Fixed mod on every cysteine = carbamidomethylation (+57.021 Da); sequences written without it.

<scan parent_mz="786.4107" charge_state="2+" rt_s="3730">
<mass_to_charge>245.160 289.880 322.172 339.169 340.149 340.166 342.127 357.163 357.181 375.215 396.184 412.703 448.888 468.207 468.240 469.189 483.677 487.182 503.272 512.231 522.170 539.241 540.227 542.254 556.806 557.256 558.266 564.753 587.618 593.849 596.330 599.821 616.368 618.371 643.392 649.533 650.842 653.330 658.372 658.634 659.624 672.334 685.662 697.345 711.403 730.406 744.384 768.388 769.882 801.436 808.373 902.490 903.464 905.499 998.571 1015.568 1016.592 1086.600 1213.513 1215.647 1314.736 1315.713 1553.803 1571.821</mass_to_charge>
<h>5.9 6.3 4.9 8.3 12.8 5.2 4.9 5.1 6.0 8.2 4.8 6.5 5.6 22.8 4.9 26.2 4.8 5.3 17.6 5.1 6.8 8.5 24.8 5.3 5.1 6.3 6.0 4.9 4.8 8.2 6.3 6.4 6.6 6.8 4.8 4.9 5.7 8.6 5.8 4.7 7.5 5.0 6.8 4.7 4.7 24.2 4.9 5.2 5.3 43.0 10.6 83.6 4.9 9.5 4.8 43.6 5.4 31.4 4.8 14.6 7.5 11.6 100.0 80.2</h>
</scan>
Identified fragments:
mz,ion
339.169,b3-H2O
340.149,b3-NH3
357.181,b3
468.207,b4-H2O
469.189,b4-NH3
539.241,b5-H2O
540.227,b5-NH3
557.256,b5
599.821,y11-NH3^2
616.368,y5
730.406,y6
801.436,y7
902.490,y8
998.571,y9-NH3
1015.568,y9
1086.600,y10
1215.647,y11
1314.736,y12
1571.821,precursor
Shortlist: {"QEVEALTANIQDLK": "99%"}
PTMs: none
Matched intensity: 55%
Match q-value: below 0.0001
From protein: Kinetochore protein Spc25 (SPC25, Q3ZBK3)
Protein positions: 96-109
Species: Bos taurus
Neutral mass: 1570.807 Da

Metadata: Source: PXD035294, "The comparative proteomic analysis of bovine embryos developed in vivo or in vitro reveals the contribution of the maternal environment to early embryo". This sample is of Bos taurus origin. Digestion enzyme: trypsin. The experiment used timsTOF as its mass spectrometer.